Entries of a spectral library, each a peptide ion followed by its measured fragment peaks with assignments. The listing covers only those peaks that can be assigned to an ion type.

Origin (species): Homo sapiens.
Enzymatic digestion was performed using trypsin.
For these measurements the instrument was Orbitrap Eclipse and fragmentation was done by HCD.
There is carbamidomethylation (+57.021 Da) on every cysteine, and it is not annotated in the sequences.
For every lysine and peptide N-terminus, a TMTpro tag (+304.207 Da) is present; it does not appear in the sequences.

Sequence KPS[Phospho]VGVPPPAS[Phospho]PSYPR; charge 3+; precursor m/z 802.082
136.075	5	immonium Y
167.117	5	PP-CO internal
175.118	9	y1
195.112	10	PP internal
255.144	14	y2-NH3
266.149	7	PPA internal
272.171	36	y2
305.213	18	whole tag
344.673	9	y6-H3PO4^2
369.261	51	b1^2
428.717	5	y8-H3PO4^2
435.234	13	y3
452.298	20	b3-H3PO4^2
477.244	43	y9-H3PO4^2
501.832	20	b4-H3PO4^2
525.771	14	y10-H3PO4^2
526.233	7	y9^2
530.343	53	b5-H3PO4^2
574.759	5	y10^2
575.259	6	y10^2 isotope
579.331	6	b5^2
579.877	46	b6-H3PO4^2
601.308	5	y5-H2O
619.318	80	y5
628.865	9	b6^2
709.520	7	a1
737.515	52	b1
759.375	7	y7-H3PO4
856.429	26	y8-H3PO4
953.481	28	y9-H3PO4
954.483	29	y9-H3PO4 isotope
1050.533	87	y10-H3PO4
1051.536	100	y10-H3PO4 isotope
1059.677	11	b5-H3PO4
1148.509	8	y10
1149.511	11	y10 isotope
1149.603	5	y11-H3PO4
1158.745	18	b6-H3PO4
1206.624	6	y12-H3PO4
Assignment confidence: secure